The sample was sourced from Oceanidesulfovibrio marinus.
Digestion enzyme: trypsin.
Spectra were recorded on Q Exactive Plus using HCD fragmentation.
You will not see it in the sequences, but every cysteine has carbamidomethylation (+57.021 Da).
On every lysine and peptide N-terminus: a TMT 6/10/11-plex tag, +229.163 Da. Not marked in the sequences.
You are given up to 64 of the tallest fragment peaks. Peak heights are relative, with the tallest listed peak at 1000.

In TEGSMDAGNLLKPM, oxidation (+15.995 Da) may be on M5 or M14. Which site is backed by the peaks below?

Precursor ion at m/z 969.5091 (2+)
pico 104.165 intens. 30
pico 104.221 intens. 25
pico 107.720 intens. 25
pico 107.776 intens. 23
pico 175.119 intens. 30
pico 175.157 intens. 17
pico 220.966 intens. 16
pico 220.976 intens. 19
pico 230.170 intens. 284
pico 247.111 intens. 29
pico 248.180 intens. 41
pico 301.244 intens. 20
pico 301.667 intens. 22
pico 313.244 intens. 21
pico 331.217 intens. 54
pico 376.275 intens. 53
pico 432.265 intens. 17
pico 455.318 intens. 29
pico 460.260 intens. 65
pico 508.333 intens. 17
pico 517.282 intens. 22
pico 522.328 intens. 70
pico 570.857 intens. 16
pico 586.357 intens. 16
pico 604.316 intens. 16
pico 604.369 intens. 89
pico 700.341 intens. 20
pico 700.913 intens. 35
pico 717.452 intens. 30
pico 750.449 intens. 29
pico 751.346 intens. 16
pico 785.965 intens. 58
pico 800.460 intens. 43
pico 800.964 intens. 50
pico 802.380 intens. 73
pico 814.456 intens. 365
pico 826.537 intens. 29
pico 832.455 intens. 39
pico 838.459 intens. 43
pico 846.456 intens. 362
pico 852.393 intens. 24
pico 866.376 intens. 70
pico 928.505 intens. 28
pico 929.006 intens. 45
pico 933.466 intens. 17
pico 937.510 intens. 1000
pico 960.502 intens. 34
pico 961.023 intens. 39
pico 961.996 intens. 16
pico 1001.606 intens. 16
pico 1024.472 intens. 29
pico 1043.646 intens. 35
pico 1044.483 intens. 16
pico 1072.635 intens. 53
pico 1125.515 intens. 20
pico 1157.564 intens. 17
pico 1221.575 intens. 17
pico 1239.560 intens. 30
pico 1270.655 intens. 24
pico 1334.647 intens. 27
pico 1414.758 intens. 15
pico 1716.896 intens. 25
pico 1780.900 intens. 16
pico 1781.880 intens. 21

The modified site is M5, giving TEGSM(ox)DAGNLLKPM. Judged by y3 at 604.369, b12++ at 846.456 and b6 at 866.376, the fit is to M5 and not to M14.

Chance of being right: 99%
Peaks accounted for:
230.170: cleaved tag
247.111: y2
331.217: b1
432.265: a2
460.260: b2
517.282: b3
586.357: y3-H2O
604.316: b4
604.369: y3
717.452: y4
751.346: b5
802.380: b6-CH4SO
846.456: b12++
866.376: b6
937.510: p-CH4SO++
960.502: p-H2O++
1001.606: y7
1044.483: b9-CH4SO
1072.635: y8
1157.564: b10-CH4SO
1270.655: b11-CH4SO
1334.647: b11
1414.758: y12-CH4SO